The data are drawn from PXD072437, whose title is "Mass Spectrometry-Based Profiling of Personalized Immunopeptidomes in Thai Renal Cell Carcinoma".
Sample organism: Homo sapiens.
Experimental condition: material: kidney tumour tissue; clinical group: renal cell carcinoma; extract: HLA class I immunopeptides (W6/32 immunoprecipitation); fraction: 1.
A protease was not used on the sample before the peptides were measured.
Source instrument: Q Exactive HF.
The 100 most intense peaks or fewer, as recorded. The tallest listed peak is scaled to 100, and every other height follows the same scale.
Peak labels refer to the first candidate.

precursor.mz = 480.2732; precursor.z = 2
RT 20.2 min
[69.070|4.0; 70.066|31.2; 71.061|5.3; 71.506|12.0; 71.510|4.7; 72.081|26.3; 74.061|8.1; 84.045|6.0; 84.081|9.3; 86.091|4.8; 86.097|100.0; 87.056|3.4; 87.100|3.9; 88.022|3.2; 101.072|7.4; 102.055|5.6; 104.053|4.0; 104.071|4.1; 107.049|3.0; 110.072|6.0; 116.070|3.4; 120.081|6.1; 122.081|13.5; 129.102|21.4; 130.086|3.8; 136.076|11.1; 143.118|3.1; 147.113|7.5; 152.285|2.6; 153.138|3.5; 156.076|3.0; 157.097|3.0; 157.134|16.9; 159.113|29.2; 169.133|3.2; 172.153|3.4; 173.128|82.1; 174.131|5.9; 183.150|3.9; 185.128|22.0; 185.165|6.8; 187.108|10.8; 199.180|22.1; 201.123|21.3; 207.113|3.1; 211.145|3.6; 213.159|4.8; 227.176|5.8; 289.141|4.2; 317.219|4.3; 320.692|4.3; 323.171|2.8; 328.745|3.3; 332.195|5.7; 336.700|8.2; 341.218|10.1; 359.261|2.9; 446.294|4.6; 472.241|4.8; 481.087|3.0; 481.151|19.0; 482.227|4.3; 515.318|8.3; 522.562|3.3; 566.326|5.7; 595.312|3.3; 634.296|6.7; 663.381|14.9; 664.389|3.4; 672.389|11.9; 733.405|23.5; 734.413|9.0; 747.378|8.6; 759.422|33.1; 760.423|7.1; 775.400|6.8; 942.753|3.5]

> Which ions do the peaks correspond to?
immonium P: 70.066
immonium V: 72.081
a1: 74.061
immonium E-H2O: 84.045
immonium K-NH3: 84.081
immonium L/I: 86.097
immonium L/I isotope: 87.100
immonium E: 102.055
y1-H2O: 129.102
y1-NH3: 130.086
y1: 147.113
int. VS-CO: 159.113
a2: 173.128
a2 isotope: 174.131
int. VL-CO: 185.165
int. VS: 187.108
b2: 201.123
int. VL: 213.159
y6 2+: 336.700
y3: 359.261
y4: 446.294
y6: 672.389
y7: 759.422
y7 isotope: 760.423

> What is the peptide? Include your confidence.
TVSPESVLK
ID confidence: 0.95

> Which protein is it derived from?
Adenosine kinase (ADK, P55263), residues 190 to 198.